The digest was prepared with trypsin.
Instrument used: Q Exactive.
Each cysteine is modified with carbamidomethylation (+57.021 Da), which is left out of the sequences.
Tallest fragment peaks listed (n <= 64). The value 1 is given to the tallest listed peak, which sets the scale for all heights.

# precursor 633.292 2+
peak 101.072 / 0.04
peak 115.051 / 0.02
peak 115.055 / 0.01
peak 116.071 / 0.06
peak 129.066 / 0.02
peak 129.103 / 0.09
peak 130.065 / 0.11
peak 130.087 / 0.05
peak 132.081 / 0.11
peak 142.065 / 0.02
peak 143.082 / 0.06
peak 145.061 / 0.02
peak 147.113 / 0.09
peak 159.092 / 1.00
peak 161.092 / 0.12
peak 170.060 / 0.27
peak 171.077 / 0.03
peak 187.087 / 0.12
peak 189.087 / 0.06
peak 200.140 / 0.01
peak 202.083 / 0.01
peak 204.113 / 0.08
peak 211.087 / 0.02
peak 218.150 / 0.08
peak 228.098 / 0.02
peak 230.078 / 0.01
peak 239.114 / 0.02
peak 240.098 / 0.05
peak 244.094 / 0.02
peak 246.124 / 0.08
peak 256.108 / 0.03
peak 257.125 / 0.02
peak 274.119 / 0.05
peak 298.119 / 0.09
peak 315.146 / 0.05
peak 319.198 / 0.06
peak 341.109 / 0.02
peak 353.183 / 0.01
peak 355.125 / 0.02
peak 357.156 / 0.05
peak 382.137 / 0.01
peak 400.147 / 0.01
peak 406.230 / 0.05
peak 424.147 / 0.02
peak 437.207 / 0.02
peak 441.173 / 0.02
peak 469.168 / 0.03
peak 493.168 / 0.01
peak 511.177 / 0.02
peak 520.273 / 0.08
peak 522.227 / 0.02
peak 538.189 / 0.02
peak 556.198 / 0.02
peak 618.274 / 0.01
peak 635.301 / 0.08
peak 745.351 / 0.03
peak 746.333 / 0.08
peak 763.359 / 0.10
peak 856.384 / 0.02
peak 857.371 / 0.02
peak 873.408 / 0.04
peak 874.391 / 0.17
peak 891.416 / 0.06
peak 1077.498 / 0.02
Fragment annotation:
y1 +K: 147.113
y2 +A: 218.150
y3 +T: 319.198
y4 +S: 406.230
y5 +N: 520.273
y6 +D: 635.301
y7 +Q: 763.359
y8 +Q: 891.416
y9 +W: 1077.498
b2 +TS: 189.087
y1-H2O: 129.103
y1-NH3: 130.087
y2-H2O: 200.140
y6-NH3: 618.274
y7-H2O: 745.351
y7-NH3: 746.333
y8-H2O: 873.408
y8-NH3: 874.391
y8-H2O²⁺: 437.207
b2-H2O: 171.077
b3-H2O: 357.156
a2: 161.092
internal-NS: 202.083
internal-DN: 230.078
internal-QD: 244.094
internal-SW-CO: 246.124
internal-SW-H2O: 256.108
internal-QQ: 257.125
internal-SW: 274.119
internal-WQ: 315.146
Q immonium: 101.072
W immonium: 159.092
Interpretation: TSWQQDNSTAK (secure, 99%)
Chemical formula: C52H80N16O21 | Share of listed intensity explained: 66% | Backbone bonds with an ion: 9 of 10 | Precursor neutral mass: 1264.569 Da